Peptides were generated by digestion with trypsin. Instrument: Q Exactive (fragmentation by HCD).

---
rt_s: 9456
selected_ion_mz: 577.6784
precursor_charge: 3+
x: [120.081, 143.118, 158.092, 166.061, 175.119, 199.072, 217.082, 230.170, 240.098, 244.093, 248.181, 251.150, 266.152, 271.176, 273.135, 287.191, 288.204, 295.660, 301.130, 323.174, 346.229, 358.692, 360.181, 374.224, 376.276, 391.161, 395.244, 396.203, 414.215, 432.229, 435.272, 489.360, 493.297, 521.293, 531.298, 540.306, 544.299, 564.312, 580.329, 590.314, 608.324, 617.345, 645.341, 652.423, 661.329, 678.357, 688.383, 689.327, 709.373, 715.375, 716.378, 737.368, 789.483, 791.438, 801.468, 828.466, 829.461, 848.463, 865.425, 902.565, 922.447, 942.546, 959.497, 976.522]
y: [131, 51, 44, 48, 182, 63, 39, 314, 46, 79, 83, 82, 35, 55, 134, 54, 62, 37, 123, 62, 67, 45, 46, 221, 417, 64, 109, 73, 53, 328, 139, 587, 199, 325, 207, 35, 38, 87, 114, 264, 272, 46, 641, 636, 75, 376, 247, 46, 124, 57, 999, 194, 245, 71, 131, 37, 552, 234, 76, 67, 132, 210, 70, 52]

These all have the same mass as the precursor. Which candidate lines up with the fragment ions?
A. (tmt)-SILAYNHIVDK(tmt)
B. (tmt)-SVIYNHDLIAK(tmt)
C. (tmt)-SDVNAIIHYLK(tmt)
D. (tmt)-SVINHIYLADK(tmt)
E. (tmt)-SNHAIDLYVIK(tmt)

Pick C, (tmt)-SDVNAIIHYLK(tmt). Matching the b and y ions to the spectrum gives 1 for A, 1 for B, 13 for C, 1 for D and 2 for E.

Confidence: 99%
Assignments: 230.170 is intact tag; 251.150 is internal-IH; 273.135 is internal-HY-CO; 301.130 is internal-HY; 376.276 is y1; 395.244 is y4^2+; 414.215 is b2-H2O; 432.229 is b2; 435.272 is internal-AIIH; 489.360 is y2; 531.298 is b3; 540.306 is b8^2+; 617.345 is a4; 645.341 is b4; 652.423 is y3; 688.383 is a5; 716.378 is b5; 789.483 is y4; 801.468 is a6; 829.461 is b6; 902.565 is y5; 942.546 is b7